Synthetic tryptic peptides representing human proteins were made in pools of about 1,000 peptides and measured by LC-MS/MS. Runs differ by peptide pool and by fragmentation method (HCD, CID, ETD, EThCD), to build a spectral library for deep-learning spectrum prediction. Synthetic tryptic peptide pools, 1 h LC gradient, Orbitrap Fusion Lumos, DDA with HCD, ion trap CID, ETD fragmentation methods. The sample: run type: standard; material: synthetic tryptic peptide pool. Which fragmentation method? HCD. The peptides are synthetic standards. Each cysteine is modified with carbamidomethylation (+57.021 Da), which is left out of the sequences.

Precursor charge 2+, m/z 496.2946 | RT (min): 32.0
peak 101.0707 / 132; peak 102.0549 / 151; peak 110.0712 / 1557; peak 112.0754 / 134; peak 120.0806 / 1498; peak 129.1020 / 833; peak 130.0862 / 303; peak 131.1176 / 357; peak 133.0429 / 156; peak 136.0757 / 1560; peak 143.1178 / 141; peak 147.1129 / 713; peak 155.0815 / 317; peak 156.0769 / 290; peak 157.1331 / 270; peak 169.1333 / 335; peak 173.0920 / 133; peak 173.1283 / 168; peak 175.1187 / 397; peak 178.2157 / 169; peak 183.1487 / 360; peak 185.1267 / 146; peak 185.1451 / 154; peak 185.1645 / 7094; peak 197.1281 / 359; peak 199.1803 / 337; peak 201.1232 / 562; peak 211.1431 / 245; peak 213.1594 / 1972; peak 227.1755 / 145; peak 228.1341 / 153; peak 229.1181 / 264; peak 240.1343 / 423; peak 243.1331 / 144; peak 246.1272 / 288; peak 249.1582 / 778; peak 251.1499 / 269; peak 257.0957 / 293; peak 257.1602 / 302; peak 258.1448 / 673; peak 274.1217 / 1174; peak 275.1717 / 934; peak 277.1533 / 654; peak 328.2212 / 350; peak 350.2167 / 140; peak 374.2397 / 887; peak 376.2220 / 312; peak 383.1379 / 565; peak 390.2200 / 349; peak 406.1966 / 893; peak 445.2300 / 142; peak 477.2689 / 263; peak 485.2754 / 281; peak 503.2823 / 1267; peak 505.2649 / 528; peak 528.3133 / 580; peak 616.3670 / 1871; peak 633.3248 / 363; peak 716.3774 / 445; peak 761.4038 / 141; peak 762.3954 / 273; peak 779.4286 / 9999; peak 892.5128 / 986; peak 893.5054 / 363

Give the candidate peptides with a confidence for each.
- VIYLEVQK (firm)

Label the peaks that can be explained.
Q immonium	101.0707
E immonium	102.0549
y1-H2O	129.1020
y1-NH3	130.0862
Y immonium	136.0757
y1	147.1129
a2	185.1645
internal-EV-CO	201.1232
b2	213.1594
internal-VQ	228.1341
internal-EV	229.1181
internal-LE	243.1331
internal-IY-CO	249.1582
y2-H2O	257.1602
y2-NH3	258.1448
y2	275.1717
internal-IY	277.1533
y3	374.2397
b3	376.2220
y6++	390.2200
internal-YLE	406.1966
y4-H2O	485.2754
y4	503.2823
internal-YLEV	505.2649
y5	616.3670
y6	779.4286
y7	892.5128
y7 isotope	893.5054

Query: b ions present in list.
b2 and b3.

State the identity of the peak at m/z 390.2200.
That's y6++ at m/z 390.2200, in other words the last 6 residues (YLEVQK), charge 2+.